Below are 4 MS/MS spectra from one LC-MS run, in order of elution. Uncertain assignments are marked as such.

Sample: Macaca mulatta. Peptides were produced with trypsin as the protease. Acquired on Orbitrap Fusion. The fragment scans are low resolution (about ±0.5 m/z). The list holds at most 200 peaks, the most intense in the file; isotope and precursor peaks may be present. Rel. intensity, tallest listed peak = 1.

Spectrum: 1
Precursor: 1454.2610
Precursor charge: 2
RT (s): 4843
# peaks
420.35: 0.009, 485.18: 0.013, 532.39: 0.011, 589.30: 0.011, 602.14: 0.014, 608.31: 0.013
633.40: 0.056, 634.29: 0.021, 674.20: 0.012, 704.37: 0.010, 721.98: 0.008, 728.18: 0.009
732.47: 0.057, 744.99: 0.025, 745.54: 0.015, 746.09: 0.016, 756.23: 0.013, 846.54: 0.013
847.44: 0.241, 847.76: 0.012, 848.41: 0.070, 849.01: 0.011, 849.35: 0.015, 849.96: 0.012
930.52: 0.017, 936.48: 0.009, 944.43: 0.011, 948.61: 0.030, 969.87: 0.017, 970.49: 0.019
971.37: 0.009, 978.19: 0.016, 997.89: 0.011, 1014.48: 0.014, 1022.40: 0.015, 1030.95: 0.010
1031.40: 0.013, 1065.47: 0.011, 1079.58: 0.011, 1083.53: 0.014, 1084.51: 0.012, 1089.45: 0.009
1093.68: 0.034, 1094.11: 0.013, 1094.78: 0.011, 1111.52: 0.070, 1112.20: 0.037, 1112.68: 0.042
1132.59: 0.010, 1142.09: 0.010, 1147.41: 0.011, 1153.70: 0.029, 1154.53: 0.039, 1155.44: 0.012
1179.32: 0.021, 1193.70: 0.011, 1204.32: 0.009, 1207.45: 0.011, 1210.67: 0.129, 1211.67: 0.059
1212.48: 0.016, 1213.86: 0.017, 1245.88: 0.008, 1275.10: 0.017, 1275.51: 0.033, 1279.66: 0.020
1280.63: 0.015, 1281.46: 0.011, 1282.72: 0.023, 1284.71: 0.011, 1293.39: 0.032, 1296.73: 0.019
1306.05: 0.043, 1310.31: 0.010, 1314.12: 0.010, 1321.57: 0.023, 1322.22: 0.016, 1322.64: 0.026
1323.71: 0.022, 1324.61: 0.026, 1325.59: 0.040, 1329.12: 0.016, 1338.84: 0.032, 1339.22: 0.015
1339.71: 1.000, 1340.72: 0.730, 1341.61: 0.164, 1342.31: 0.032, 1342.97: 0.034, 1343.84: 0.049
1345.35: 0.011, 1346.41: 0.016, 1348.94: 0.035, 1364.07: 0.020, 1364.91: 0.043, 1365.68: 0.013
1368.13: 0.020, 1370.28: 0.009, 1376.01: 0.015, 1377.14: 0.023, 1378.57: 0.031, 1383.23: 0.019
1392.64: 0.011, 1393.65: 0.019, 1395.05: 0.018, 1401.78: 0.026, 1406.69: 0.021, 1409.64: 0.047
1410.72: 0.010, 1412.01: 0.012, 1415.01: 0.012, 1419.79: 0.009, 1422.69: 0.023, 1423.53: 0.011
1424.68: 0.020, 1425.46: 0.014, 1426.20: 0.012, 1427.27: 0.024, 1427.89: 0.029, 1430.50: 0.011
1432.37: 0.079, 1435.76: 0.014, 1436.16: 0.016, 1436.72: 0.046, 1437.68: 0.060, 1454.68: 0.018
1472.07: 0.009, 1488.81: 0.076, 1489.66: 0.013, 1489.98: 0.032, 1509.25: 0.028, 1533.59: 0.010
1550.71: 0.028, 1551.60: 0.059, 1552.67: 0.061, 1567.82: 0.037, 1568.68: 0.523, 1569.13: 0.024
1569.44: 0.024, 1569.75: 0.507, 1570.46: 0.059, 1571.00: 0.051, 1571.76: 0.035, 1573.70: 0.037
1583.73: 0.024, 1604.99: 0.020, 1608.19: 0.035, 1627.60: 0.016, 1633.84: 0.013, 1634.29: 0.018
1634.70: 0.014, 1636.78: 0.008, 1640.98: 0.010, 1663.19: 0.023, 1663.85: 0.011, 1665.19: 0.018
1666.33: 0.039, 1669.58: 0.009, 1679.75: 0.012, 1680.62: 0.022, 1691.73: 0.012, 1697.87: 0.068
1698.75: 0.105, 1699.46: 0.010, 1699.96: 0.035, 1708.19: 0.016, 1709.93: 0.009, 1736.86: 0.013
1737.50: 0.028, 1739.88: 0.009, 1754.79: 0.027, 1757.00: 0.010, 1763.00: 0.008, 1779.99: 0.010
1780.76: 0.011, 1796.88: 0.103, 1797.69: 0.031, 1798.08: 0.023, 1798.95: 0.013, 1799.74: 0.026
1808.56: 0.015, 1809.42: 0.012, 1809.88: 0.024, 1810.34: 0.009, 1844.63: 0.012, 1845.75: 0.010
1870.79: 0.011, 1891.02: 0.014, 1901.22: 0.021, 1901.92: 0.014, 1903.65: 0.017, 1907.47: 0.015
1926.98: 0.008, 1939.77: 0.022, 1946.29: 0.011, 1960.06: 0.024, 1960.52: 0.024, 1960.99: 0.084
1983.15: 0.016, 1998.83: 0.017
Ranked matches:
* [+304.2071]-NLTVDTYVNEN[+0.9840]GEK[+304.2071]ITNMSR | 0.99
Peak annotations: b(3) = 633.40, b(3) isotope = 634.29, b(4) = 732.47, b(5) = 847.44, b(6) = 948.61, b(7)-H2O = 1093.68, b(7) = 1111.52, y(7) = 1153.70, b(8) = 1210.67, b(8) isotope = 1211.67, y(8) = 1282.72, y(9)-NH3 = 1322.64, y(9)-NH3 isotope = 1323.71, b(9) = 1324.61, y(9) = 1339.71, y(9) isotope = 1340.72, y(10)-NH3 = 1437.68, b(11)-H2O = 1550.71, b(11) = 1568.68, y(11) = 1583.73, y(12) = 1697.87, b(13) = 1754.79, y(13) = 1796.88, y(13) isotope = 1797.69, y(14) = 1960.06

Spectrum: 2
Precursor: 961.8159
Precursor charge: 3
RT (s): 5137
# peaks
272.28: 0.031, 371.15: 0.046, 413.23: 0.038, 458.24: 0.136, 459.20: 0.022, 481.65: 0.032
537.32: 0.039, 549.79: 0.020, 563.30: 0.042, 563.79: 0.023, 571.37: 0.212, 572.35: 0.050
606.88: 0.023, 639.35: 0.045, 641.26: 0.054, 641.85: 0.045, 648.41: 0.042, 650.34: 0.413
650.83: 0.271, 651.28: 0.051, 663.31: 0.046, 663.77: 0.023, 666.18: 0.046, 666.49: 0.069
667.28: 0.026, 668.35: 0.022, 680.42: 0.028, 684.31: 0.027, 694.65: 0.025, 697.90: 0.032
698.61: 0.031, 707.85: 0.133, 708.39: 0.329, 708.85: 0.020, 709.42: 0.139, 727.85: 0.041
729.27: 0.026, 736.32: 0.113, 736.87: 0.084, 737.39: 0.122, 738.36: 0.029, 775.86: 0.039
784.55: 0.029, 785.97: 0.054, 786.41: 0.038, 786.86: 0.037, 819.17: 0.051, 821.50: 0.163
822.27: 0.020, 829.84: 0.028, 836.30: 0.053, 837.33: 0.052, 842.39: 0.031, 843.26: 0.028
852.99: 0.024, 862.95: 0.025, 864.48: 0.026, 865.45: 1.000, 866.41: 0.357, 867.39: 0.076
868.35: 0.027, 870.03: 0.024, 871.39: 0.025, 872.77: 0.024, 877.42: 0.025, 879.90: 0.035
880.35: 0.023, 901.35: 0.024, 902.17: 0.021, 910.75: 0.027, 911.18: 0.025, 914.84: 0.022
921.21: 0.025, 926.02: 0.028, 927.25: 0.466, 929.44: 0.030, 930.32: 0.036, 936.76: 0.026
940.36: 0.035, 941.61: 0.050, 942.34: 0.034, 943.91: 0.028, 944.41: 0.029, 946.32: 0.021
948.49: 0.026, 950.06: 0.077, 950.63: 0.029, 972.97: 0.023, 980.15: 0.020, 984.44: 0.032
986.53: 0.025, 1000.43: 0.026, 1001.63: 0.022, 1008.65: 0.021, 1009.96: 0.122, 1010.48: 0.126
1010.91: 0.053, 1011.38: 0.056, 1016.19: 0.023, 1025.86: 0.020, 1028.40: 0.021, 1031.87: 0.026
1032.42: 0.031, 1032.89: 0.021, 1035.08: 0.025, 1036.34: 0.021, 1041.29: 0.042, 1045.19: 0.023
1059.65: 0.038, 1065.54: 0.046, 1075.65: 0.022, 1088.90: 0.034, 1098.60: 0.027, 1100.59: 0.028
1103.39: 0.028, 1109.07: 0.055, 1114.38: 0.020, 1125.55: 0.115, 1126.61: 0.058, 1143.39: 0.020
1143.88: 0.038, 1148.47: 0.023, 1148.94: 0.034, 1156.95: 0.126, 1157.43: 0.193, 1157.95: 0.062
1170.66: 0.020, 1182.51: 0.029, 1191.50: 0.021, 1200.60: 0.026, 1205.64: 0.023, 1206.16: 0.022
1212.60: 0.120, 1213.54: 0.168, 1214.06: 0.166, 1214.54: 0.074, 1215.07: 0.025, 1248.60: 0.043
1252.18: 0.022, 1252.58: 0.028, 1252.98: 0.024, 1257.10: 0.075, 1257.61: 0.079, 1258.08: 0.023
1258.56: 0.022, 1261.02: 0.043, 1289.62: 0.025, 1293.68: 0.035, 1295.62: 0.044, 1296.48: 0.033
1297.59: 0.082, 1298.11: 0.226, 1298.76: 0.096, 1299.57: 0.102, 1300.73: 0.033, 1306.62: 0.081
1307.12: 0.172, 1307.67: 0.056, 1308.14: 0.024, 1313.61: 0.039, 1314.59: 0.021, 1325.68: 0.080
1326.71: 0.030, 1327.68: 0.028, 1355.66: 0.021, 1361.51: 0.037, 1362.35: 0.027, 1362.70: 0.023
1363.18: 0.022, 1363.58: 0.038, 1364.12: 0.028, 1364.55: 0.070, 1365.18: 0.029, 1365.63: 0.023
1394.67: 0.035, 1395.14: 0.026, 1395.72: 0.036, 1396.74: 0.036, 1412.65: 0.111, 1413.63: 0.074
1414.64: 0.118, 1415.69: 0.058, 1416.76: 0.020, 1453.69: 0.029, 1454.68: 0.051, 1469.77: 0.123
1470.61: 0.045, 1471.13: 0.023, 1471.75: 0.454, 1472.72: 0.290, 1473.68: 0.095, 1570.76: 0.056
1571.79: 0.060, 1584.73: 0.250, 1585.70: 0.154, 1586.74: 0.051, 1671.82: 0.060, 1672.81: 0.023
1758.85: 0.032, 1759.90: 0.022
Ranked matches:
* [+304.2071]-TMEAQPYSTVGN[+0.9840]SNNYLHLSVPR | 0.90
Peak annotations: y(2) = 272.28, y(3) = 371.15, y(4) = 458.24, y(4) isotope = 459.20, b(2) = 537.32, y(5) = 571.37, y(5) isotope = 572.35, y(11)++ = 650.34, y(12)++ = 707.85, y(6) = 708.39, y(13)++ = 736.32, b(4) = 737.39, b(4) isotope = 738.36, y(7) = 821.50, b(5) = 865.45, b(5) isotope = 866.41, y(18)++ = 1010.48, y(9) = 1098.60, b(7) = 1125.55, b(7) isotope = 1126.61, b(18)++ = 1157.43, b(8) or y(10) = 1212.60, b(19)++ = 1213.54, b(21)-H2O++ = 1297.59, y(11) = 1299.57, y(11) isotope = 1300.73, b(21)++ = 1307.12, b(9) = 1313.61, b(9) isotope = 1314.59, b(10) = 1412.65, b(10) isotope = 1413.63, y(12) = 1414.64, y(12) isotope = 1415.69, b(11) = 1469.77, b(11) isotope = 1470.61, y(13) = 1471.75, y(13) isotope = 1472.72, y(14) = 1570.76, y(14) isotope = 1571.79, b(12) = 1584.73, b(12) isotope = 1585.70, y(16) = 1758.85, y(16) isotope = 1759.90

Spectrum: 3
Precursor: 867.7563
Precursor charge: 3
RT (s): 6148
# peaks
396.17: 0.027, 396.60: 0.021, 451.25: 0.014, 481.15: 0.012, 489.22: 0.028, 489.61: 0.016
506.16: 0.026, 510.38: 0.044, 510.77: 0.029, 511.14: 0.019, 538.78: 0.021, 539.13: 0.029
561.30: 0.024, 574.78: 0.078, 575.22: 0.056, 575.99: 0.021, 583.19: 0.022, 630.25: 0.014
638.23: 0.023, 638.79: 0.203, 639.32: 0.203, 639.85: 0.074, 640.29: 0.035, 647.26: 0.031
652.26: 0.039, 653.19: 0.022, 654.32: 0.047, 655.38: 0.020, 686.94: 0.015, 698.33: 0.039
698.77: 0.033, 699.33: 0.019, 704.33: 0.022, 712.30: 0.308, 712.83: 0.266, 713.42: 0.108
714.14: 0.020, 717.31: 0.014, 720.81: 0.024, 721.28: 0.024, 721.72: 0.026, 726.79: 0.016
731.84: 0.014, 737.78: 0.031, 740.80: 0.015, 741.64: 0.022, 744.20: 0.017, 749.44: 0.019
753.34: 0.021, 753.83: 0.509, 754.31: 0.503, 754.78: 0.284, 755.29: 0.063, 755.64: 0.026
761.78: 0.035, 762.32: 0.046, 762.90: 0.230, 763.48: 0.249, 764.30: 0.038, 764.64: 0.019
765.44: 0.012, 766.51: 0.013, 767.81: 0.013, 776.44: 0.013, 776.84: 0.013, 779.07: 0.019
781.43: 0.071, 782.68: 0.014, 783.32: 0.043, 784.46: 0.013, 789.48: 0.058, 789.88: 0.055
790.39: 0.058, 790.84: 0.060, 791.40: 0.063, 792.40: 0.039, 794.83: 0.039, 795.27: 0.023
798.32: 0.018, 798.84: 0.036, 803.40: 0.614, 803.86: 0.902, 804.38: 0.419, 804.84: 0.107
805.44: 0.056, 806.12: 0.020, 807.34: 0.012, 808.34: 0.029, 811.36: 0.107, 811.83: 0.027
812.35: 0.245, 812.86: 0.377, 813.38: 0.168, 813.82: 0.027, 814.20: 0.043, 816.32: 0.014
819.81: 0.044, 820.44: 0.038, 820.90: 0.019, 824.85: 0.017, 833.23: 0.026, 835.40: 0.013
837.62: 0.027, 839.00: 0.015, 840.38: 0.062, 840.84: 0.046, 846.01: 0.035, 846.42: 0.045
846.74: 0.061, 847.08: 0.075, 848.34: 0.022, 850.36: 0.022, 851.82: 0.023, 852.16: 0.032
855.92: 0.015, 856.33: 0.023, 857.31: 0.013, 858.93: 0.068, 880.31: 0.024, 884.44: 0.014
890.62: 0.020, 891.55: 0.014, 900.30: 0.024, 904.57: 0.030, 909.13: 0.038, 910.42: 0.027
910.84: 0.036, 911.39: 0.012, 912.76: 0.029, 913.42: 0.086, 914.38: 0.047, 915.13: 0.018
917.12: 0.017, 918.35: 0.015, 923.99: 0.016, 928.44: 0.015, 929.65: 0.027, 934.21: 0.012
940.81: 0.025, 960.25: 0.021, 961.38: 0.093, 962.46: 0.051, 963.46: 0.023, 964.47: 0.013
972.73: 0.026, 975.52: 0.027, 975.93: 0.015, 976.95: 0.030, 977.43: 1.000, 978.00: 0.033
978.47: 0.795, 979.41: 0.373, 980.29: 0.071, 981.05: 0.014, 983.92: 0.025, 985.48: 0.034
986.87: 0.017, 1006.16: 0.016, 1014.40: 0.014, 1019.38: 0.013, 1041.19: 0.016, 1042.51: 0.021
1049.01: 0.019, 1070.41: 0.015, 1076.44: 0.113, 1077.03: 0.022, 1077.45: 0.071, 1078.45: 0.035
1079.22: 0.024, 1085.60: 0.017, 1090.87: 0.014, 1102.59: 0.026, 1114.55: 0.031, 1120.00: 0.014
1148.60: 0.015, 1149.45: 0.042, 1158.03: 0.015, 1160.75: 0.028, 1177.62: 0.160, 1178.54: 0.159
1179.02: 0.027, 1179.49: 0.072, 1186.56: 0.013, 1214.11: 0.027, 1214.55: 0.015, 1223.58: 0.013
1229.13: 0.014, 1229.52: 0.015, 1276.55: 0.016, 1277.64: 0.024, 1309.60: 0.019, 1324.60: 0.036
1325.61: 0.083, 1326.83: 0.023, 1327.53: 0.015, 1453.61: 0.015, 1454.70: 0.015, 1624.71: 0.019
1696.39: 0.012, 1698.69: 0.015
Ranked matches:
* [+304.2071]-DSFHLDEQFTVPVEM[+15.9949]MQAR at M+1 | 0.45
* [+304.2071]-DSFHLDEQ[+0.9840]FTVPVEM[+15.9949]MQAR | 0.20
* [+304.2071]-DSFHLDEQ[+0.9840]FTVPVEMM[+15.9949]QAR | 0.15
Peak annotations for the first candidate: b(8)++ = 638.79, y(5) = 652.26, y(5) isotope = 653.19, b(3) = 654.32, b(3) isotope = 655.38, b(9)++ = 712.30, b(10)-H2O++ = 753.83, b(10)++ = 762.90, y(6) = 781.43, b(11)-H2O++ = 803.40, b(11)++ = 812.86, y(7) = 880.31, b(5) = 904.57, y(8) = 977.43, y(9) = 1076.44, y(10) = 1177.62, y(11) = 1324.60

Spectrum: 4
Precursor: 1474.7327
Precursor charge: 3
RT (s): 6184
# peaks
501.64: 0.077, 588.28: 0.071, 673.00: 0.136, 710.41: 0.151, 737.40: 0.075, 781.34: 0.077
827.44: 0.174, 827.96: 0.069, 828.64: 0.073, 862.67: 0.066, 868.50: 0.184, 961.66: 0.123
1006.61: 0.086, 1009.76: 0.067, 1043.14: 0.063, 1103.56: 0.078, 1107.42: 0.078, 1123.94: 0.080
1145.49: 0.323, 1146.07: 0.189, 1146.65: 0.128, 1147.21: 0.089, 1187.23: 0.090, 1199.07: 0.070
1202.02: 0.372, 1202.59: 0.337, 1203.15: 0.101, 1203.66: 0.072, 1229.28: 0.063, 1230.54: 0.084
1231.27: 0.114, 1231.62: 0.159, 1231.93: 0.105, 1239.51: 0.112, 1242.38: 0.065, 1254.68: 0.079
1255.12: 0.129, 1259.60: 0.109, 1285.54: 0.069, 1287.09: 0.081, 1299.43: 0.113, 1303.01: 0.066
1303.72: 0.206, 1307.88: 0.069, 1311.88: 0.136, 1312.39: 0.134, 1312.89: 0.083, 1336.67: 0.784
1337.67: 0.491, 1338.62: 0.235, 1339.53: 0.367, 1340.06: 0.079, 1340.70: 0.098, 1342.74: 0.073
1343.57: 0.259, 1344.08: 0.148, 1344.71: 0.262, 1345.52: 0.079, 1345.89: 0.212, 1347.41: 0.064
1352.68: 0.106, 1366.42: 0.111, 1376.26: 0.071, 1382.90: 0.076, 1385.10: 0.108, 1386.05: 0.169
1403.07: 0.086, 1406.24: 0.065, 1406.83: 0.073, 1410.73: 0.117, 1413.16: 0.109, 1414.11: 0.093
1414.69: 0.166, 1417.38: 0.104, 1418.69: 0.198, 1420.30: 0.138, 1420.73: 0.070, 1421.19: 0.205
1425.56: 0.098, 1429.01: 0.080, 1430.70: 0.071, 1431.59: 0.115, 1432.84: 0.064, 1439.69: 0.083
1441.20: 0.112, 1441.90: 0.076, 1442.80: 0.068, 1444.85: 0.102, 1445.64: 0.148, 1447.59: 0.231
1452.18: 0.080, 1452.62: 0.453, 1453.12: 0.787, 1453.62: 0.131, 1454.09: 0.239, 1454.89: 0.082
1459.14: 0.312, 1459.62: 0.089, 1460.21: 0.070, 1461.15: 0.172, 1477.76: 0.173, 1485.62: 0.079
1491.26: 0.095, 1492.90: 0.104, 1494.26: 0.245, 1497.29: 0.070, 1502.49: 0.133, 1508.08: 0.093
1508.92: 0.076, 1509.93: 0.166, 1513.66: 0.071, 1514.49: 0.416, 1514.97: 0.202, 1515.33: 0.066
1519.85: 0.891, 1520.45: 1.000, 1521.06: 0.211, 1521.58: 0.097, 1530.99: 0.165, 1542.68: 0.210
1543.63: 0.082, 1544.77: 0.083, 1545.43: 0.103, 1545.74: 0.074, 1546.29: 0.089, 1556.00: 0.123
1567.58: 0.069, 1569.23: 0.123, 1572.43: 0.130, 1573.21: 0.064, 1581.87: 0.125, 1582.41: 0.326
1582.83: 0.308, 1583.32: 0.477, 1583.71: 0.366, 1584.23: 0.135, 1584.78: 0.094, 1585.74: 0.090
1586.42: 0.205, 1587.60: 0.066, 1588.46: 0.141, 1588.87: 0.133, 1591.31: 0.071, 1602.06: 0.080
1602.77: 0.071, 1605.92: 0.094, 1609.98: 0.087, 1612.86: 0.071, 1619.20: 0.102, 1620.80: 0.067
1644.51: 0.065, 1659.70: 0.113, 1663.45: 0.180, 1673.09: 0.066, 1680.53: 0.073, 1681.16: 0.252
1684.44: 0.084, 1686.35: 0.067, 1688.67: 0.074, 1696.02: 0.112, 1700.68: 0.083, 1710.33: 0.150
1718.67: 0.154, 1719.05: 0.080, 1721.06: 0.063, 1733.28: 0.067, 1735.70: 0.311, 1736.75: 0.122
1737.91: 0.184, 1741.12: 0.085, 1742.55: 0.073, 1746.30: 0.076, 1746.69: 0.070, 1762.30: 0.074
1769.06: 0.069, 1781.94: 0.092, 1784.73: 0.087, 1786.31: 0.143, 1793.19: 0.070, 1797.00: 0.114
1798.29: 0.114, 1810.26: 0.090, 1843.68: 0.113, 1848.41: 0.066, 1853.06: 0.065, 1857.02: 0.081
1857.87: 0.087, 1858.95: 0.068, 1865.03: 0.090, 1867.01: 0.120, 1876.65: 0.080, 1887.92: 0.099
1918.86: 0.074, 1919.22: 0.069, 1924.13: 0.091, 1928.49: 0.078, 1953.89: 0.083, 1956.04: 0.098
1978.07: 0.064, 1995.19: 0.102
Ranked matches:
* [+304.2071]-SHC[+57.0215]LAEVEN[+0.9840]DEM[+15.9949]PADLPSLAADYVESK[+304.2071]DVC[+57.0215]K[+304.2071] | 0.60
* [+304.2071]-SHC[+57.0215]LAEVENDEM[+15.9949]PADLPSLAADYVESK[+304.2071]DVC[+57.0215]K[+304.2071] at M+1 | 0.30
The extra dalton could be deamidation or an isotope peak.
Peak annotations for the first candidate: y(3) = 710.41, y(11)++ = 961.66, y(15)++ = 1145.49, y(16)++ = 1202.02, b(8) = 1230.54, y(17)++ = 1259.60, b(22)++ or y(19)++ = 1344.08, y(6) = 1344.71, y(20)++ = 1417.38, b(23)++ = 1425.56, b(26)++ = 1583.32, b(12)-H2O = 1718.67, y(9) = 1735.70, b(28)++ = 1857.02